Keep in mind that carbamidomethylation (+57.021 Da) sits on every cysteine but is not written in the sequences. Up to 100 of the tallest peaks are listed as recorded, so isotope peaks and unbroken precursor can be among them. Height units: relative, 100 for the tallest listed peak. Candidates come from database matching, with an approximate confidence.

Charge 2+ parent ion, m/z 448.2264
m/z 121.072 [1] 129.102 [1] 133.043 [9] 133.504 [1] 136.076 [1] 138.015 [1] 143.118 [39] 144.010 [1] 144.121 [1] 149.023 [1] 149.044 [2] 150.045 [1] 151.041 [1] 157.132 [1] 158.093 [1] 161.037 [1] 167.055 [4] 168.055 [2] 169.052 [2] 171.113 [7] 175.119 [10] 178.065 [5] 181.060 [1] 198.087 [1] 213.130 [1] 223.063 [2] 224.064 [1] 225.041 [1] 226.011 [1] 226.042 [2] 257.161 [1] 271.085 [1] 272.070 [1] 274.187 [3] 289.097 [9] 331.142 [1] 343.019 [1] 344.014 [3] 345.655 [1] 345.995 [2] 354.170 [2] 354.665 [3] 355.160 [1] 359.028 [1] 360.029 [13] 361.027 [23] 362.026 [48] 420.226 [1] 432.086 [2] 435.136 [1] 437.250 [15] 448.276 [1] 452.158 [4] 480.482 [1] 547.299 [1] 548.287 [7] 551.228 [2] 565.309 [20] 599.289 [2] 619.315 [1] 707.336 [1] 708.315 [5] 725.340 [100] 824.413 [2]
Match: AVCQYVR
Estimated confidence: 0.99
Modified residues: only the fixed ones | Monoisotopic mass: 894.4382 Da | Precursor error: +0.1 ppm | Bonds covered: 6 of 6 | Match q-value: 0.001 | Precursor neutral mass: 894.438 Da | Order not fixed by the main ion series: none
Ions assigned: 175.119 [y(1)] | 274.187 [y(2)] | 437.250 [y(3)] | 565.309 [y(4)] | 725.340 [y(5)] | 824.413 [y(6)] | 171.113 [b(2)] | 331.142 [b(3)] | 158.093 [y(1)-NH3] | 257.161 [y(2)-NH3] | 420.226 [y(3)-NH3] | 547.299 [y(4)-H2O] | 548.287 [y(4)-NH3] | 708.315 [y(5)-NH3] | 143.118 [a(2)] | 289.097 [int CQ] | 452.158 [int CQY] | 551.228 [int VCQY] | 133.043 [immonium C(cam)] | 136.076 [immonium Y] | 144.121 [a(2) 13C]

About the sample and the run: Species in the dataset: Spodoptera frugiperda and Trichoplusia ni. The sample: strain: High Five; material: cells; extract: tryptic peptides, high pH reversed-phase prefractionated; method: MaxQuant Andromeda peak list, HCD FTMS. Proteolysis was carried out with trypsin. Note that fragments of known charge are reported as if singly charged.